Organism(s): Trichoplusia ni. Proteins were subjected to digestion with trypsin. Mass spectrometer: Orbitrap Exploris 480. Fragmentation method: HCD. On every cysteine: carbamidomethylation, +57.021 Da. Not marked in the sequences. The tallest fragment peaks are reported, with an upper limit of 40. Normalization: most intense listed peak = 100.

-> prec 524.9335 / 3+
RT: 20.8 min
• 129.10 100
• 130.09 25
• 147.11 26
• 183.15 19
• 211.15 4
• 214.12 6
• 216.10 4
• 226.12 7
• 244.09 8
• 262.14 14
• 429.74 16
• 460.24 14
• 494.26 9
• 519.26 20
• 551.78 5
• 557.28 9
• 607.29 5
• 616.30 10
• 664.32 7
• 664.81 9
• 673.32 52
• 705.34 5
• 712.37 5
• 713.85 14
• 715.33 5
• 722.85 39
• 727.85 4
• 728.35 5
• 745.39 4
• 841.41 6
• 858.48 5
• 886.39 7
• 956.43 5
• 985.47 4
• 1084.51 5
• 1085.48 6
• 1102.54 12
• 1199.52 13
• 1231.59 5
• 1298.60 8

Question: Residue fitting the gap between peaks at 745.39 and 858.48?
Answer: A residue mass of 113.08, that of leucine or isoleucine (L/I), matches the observed gap of 113.09.

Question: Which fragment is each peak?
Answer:
* 147.11 = y1 +K
* 262.14 = y2 +D
* 460.24 = y4 +PT
* 745.39 = y6 +RE
* 858.48 = y7 +L
* 429.74 = y7^2+
* 494.26 = y8^2+ +E
* 1102.54 = y9 +D
* 551.78 = y9^2+
* 1231.59 = y10 +E
* 616.30 = y10^2+
* 673.32 = y11^2+ +N
* 722.85 = y12^2+ +V
* 715.33 = b6
* 557.28 = b9^2+ +LRE
* 713.85 = b12^2+ +PTD
* 129.10 = y1-H2O
* 130.09 = y1-NH3
* 607.29 = y10-H2O^2+
* 664.32 = y11-H2O^2+
* 664.81 = y11-NH3^2+
* 211.15 = b2-NH3
* 705.34 = b12-NH3^2+
* 519.26 = parent-NH3^3+
* 214.12 = internal VN
* 216.10 = internal NE-CO
* 244.09 = internal NE

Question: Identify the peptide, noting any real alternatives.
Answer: KVNEDELREPTDK (confidence 99%)

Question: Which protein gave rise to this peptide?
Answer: Beta-galactosidase (LOC113504558, A0A7E5WQU6), residues 1487 to 1499 (other genes whose proteins hold it: 1).